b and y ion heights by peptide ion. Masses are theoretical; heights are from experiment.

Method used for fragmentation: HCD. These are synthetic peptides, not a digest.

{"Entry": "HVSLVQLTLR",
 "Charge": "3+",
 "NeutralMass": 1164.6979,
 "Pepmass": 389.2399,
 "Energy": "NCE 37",
 "peaks": [[175.119, 925, "y1"], [237.135, 868, "b2"], [288.203, 215, "y2"], [324.167, 436, "b3"], [389.251, 999, "y3"], [437.251, 581, "b4"], [502.335, 599, "y4"], [536.319, 210, "b5"], [630.393, 308, "y5"], [664.378, 24, "b6"]]}

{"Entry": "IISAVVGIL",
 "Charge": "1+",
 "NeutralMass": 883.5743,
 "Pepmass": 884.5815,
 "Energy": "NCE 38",
 "peaks": [[227.175, 999, "b2"], [245.186, 60, "y2"], [314.207, 622, "b3"], [385.245, 522, "b4"], [484.313, 214, "b5"]]}

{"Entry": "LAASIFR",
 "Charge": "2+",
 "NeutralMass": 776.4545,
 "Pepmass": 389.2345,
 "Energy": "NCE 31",
 "peaks": [[175.119, 139, "y1"], [185.128, 346, "b2"], [256.166, 16, "b3"], [322.187, 69, "y2"], [343.198, 7, "b4"], [435.271, 77, "y3"], [522.303, 274, "y4"], [593.341, 999, "y5"], [664.378, 644, "y6"]]}

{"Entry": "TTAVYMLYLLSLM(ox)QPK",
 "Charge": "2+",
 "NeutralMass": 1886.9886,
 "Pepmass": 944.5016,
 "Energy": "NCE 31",
 "peaks": [[147.113, 143, "y1"], [244.166, 553, "y2"], [274.140, 424, "b3"], [372.224, 175, "y3"], [373.208, 325, "b4"], [519.260, 440, "y4"], [632.344, 298, "y5"], [719.376, 999, "y6"], [832.460, 502, "y7"], [945.544, 616, "y8"], [1108.607, 791, "y9"], [1221.691, 512, "y10"], [1352.732, 387, "y11"], [1516.779, 326, "b13"]]}

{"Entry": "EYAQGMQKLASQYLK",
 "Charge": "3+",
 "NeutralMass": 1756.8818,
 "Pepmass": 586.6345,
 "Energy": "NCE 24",
 "peaks": [[147.113, 27, "y1"], [260.197, 8, "y2"], [293.113, 56, "b2"], [355.198, 21, "y6^2+"], [423.260, 19, "y3"], [475.787, 62, "y8^2+"], [539.816, 53, "y9^2+"], [551.319, 24, "y4"], [605.337, 66, "y10^2+"], [633.847, 999, "y11^2+"], [638.351, 255, "y5"], [697.877, 253, "y12^2+"], [709.388, 320, "y6"], [733.395, 607, "y13^2+"], [814.927, 38, "y14^2+"], [822.472, 103, "y7"], [950.567, 20, "y8"]]}

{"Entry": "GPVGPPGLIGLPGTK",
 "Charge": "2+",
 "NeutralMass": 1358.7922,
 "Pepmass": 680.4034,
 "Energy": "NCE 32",
 "peaks": [[147.113, 320, "y1"], [155.081, 813, "b2"], [248.160, 70, "y2"], [254.150, 235, "b3"], [305.182, 63, "y3"], [311.171, 295, "b4"], [402.235, 946, "y4"], [408.224, 195, "b5"], [476.795, 122, "y10^2+"], [515.319, 39, "y5"], [525.321, 999, "y11^2+"], [553.832, 132, "y12^2+"], [562.298, 38, "b7"], [572.340, 259, "y6"], [603.366, 129, "y13^2+"], [675.382, 90, "b8"], [685.424, 168, "y7"], [788.466, 63, "b9"], [798.508, 35, "y8"], [845.488, 50, "b10"], [855.530, 80, "y9"], [952.583, 457, "y10"], [958.572, 145, "b11"], [1049.635, 285, "y11"], [1106.657, 357, "y12"], [1205.725, 85, "y13"], [1213.694, 34, "b14"]]}

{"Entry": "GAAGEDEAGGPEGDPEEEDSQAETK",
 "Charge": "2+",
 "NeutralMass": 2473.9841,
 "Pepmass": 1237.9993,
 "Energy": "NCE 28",
 "peaks": [[129.066, 11, "b2"], [147.113, 46, "y1"], [200.103, 33, "b3"], [248.160, 191, "y2"], [257.124, 19, "b4"], [377.203, 117, "y3"], [386.167, 73, "b5"], [448.240, 236, "y4"], [501.194, 119, "b6"], [576.299, 77, "y5"], [630.237, 156, "b7"], [663.331, 236, "y6"], [701.274, 252, "b8"], [758.295, 130, "b9"], [778.358, 134, "y7"], [815.317, 223, "b10"], [830.845, 39, "y15^2+"], [859.355, 36, "y16^2+"], [887.866, 40, "y17^2+"], [907.400, 140, "y8"], [923.385, 25, "y18^2+"], [987.906, 23, "y19^2+"], [1036.443, 130, "y9"], [1041.412, 156, "b12"], [1045.419, 17, "y20^2+"], [1098.433, 74, "b13"], [1138.452, 50, "y22^2+"], [1173.970, 54, "y23^2+"], [1213.460, 367, "b14"], [1262.538, 999, "y11"], [1377.565, 106, "y12"], [1434.587, 261, "y13"], [1439.556, 30, "b16"], [1568.598, 22, "b17"], [1660.682, 220, "y15"], [1717.703, 135, "y16"], [1774.725, 224, "y17"], [1845.762, 56, "y18"], [1974.805, 16, "y19"]]}

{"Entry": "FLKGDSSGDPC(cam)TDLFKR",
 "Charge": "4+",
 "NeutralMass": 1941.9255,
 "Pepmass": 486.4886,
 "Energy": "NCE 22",
 "peaks": [[175.119, 7, "y1"], [225.645, 2, "y3^2+"], [261.160, 47, "b2"], [281.155, 15, "b5^2+"], [282.187, 14, "y4^2+"], [303.214, 4, "y2"], [313.829, 2, "y7^3+"], [324.671, 21, "b6^2+"], [339.700, 3, "y5^2+"], [346.180, 397, "y8^3+"], [368.187, 34, "b7^2+"], [384.522, 40, "y9^3+"], [389.255, 4, "b3"], [390.224, 7, "y6^2+"], [396.698, 13, "b8^2+"], [403.529, 14, "y10^3+"], [432.540, 36, "y11^3+"], [446.276, 2, "b4"], [450.282, 9, "y3"], [454.211, 248, "b9^2+"], [461.550, 12, "y12^3+"], [470.239, 45, "y7^2+"], [502.738, 3, "b10^2+"], [518.766, 999, "y8^2+"], [561.303, 29, "b5"], [561.598, 101, "y15^3+"], [563.366, 6, "y4"], [576.279, 88, "y9^2+"], [582.753, 2, "b11^2+"], [599.293, 90, "y16^3+"], [604.790, 277, "y10^2+"], [648.335, 89, "b6"], [678.393, 5, "y5"], [690.790, 3, "b13^2+"], [691.822, 15, "y12^2+"], [735.367, 21, "b7"], [777.846, 7, "y14^2+"], [779.441, 15, "y6"], [792.389, 22, "b8"], [907.416, 55, "b9"], [939.472, 4, "y7"], [1036.524, 2, "y8"]]}

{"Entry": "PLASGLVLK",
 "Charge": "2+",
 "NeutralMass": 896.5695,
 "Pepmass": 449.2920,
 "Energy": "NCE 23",
 "peaks": [[147.113, 100, "y1"], [211.144, 480, "b2"], [260.197, 58, "y2"], [282.181, 108, "b3"], [369.213, 29, "b4"], [400.766, 11, "y8^2+"], [529.371, 48, "y5"], [539.319, 34, "b6"], [616.403, 151, "y6"], [638.387, 60, "b7"], [687.440, 999, "y7"], [751.471, 36, "b8"], [800.524, 288, "y8"]]}

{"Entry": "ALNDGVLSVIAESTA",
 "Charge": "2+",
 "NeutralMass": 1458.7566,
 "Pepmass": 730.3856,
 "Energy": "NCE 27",
 "peaks": [[185.128, 671, "b2"], [191.103, 999, "y2"], [278.135, 706, "y3"], [299.171, 394, "b3"], [407.177, 357, "y4"], [414.198, 277, "b4"], [471.220, 139, "b5"], [478.214, 657, "y5"], [570.288, 765, "b6"], [591.298, 568, "y6"], [683.372, 476, "b7"], [690.367, 156, "y7"], [770.404, 214, "b8"], [777.399, 120, "y8"], [869.473, 595, "b9"], [890.483, 118, "y9"], [982.557, 603, "b10"], [1053.594, 326, "b11"], [1182.636, 162, "b12"], [1269.668, 113, "b13"]]}